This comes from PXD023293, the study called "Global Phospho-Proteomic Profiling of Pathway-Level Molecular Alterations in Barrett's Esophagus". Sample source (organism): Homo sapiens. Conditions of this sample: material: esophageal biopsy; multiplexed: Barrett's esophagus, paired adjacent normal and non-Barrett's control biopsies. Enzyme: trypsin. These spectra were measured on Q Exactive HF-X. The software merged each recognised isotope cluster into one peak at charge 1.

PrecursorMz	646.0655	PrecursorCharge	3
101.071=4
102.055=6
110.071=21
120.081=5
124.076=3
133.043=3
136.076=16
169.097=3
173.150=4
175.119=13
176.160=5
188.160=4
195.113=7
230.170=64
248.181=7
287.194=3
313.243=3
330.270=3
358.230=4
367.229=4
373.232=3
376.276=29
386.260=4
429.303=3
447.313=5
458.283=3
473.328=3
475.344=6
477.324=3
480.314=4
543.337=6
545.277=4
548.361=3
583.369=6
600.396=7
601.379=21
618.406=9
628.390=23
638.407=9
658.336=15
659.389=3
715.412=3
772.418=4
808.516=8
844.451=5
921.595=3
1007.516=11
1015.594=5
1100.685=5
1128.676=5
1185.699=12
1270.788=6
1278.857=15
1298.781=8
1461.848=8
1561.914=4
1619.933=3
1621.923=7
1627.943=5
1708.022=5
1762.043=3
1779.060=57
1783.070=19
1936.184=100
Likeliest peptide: [TMT6plex]-GAGQDK[TMT6plex]LGIYVK[TMT6plex]
Confidence: almost certain
Close rivals: none close
PTMs: a TMT 6/10/11-plex tag on the N-terminus, a TMT 6/10/11-plex tag on K6 and a TMT 6/10/11-plex tag on K12
Monoisotopic mass: 1935.1762 Da
Error: -0.8 ppm
Matched intensity: 50%
Cleavages seen: 9 of 11
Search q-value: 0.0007
Source protein: Afadin (AFDN, P55196)
Residues: 1027-1038
Organism: Homo sapiens
Order taken from the database: G3-D5
Fragment matches:
mz,ion
101.07,Imm-Q
136.08,Imm-Y
230.17,tag ion
287.19,b1
358.23,b2
376.28,y1
475.34,y2
638.41,y3
658.34,b5
808.52,y5
921.60,y6
1015.59,b6
1100.69,a7
1128.68,b7
1185.70,b8
1270.79,a9
1278.86,y7
1298.78,b9
1461.85,b10
1936.18,prec